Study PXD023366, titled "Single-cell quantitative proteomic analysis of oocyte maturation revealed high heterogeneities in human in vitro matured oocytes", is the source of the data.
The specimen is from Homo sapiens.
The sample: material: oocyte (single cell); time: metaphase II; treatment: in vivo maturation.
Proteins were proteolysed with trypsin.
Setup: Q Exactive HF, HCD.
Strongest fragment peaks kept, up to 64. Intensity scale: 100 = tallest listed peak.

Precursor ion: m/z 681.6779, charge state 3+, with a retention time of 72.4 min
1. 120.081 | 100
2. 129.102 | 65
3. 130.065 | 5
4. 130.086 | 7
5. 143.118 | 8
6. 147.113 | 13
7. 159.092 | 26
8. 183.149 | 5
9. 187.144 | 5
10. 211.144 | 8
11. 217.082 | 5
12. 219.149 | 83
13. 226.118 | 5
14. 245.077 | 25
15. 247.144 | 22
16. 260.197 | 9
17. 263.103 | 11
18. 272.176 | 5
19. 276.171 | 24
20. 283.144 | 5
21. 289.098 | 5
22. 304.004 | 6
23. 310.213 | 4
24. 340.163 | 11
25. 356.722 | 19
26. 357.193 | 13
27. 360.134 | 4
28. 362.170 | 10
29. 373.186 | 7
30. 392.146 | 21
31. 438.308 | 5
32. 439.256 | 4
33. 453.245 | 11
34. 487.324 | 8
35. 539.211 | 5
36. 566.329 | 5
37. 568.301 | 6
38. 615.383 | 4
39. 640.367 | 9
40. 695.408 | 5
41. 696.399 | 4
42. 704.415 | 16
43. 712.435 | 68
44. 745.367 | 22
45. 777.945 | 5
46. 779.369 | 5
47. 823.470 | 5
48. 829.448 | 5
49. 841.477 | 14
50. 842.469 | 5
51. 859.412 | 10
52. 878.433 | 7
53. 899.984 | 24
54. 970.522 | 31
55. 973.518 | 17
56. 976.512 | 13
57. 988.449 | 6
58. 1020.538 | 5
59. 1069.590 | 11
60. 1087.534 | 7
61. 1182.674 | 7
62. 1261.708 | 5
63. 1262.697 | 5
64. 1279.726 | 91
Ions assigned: y1+ 147.113, y2+ 260.197, y6+ 745.367, y6++ 373.186, y7+ 859.412, y8+ 988.449, b3+ 357.193, y1-H2O+ 129.102, y1-NH3+ 130.086, a2+ 143.118, immonium W 159.092
Putative IDs:
- GLWILC[+57.0215]QALENPNC[+57.0215]NLK | 90%
Mods: carbamidomethylation on C6 and carbamidomethylation on C14; Chemical formula: C89H143N25O26S2; Calculated monoisotopic mass: 2042.0078 Da; Share of listed intensity explained: 19%; Bond coverage: 6 of 16; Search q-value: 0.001; From protein: NACHT, LRR and PYD domains-containing protein 7 (NLRP7, Q8WX94); Location: 918-934; Protein's organism: Homo sapiens; Precursor neutral mass: 2042.012 Da
Further peaks fit a co-eluting peptide: VFDEFKPLVEEPQNLIK, 3+, precursor 682.37. Ions: b2+ 247.144, b3+ 362.170, y4+ 487.324, y5+ 615.383, y6+ 712.435, y7+ 841.477, y8+ 970.522, b8+ 976.512, y9+ 1069.590, y10+ 1182.674, y11+ 1279.726